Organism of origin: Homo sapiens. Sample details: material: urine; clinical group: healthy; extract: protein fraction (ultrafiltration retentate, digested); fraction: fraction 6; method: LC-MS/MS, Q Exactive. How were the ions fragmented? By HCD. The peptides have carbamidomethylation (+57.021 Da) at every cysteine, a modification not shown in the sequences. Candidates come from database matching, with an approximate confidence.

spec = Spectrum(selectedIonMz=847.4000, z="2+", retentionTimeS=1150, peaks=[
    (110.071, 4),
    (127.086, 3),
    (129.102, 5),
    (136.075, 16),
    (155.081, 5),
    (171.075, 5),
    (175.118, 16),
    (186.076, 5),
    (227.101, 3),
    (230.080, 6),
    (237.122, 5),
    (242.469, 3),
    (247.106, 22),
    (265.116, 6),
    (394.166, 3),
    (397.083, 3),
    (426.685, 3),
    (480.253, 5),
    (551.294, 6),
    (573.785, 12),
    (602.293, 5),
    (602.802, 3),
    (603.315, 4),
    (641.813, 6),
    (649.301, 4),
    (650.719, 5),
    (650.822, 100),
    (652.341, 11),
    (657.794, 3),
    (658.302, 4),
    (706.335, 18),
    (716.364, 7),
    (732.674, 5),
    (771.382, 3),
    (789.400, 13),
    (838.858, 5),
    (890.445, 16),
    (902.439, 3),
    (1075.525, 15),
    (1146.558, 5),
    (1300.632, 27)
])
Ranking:
- YTEPGAGQTHTAASFR (99%)
Elemental formula: C73H108N22O25
Theoretical neutral mass: 1692.7856 Da
Error: -0.1 ppm
Bond coverage: 11 of 15
Protein: Collagen alpha-1(XVIII) chain (COL18A1, P39060)
Protein positions: 554-569
Protein's organism: Homo sapiens
Order not fixed by the main ion series: Y1-T2, G7-Q8, A13-F15
Peak labels:
mz,ion
650.82,y13(2+)
1300.63,y13
247.11,b2-H2O
706.34,y14-H2O(2+)
136.08,immonium Y
890.45,y8
175.12,y1
1075.53,y10
789.40,y7
573.79,y11(2+)
652.34,y6
265.12,b2
551.29,y5
641.81,y13-H2O(2+)
237.12,a2
155.08,internal-PG
480.25,y4
602.29,y12(2+)
1146.56,y11
110.07,immonium H
394.17,b3
771.38,y7-H2O
227.10,internal-EP
127.09,internal-PG-CO